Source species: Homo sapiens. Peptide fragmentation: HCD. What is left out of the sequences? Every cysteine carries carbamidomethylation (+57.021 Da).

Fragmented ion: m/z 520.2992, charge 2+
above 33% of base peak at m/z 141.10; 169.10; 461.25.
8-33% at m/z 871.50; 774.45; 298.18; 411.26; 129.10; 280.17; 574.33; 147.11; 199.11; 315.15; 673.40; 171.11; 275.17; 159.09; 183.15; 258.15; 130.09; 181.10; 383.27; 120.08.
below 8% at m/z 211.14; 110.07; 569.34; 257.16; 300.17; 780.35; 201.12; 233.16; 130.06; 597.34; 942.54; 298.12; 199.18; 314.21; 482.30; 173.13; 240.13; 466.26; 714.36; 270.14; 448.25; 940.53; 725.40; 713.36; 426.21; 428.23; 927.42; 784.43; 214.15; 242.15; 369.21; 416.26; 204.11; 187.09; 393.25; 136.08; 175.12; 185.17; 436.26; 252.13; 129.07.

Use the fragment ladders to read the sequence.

Precursor m/z = 520.2992, charge = 2+, neutral mass = 1038.584 Da.

The y series is read from the C-terminus and starts from water plus a proton (19.018):
y1 147.11: +128.09 = K
y2 275.17: +128.06 = Q
y3 461.25: +186.08 = W
y4 574.33: +113.08 = L/I
y5 673.40: +99.07 = V
y6 774.45: +101.05 = T
y7 871.50: +97.05 = P
y8 942.54: +71.04 = A
Interval from the last y ion to the full peptide (MH+): 97.05 = P

Start at 1.007 (a proton) and follow the b series from the N-terminus:
b2 169.10: +168.09 = a mass that would fit A + P
b ion 466.26: +297.16 = an unassigned stretch

Sequence matched: PAPTVIWQK (theoretical mass 1038.586 Da). Caveat: nothing in these steps tells L from I.

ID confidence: 99%
Interpreted peaks:
mz,ion
141.10,a_2
169.10,b_2
461.25,y_3
871.50,y_7
774.45,y_6
298.18,int(PTV)
411.26,int(PTVI)
129.10,y_1-H2O
280.17,int(PTV-H2O)
574.33,y_4
147.11,y_1
199.11,int(PT)
315.15,int(WQ)
673.40,y_5
171.11,int(PT-CO)
275.17,y_2
159.09,imm. W
258.15,y_2-NH3
130.09,y_1-NH3
181.10,int(PT-H2O)
257.16,y_2-H2O
300.17,int(IW)
201.12,int(TV)
597.34,int(PTVIW)
942.54,y_8
314.21,int(TVI)
173.13,int(TV-CO)
466.26,b_5
270.14,int(APT)
448.25,b_5-H2O
725.40,int(PTVIWQ)
428.23,int(IWQ)
369.21,int(APTV)
436.26,y_7(2+)
252.13,int(APT-H2O)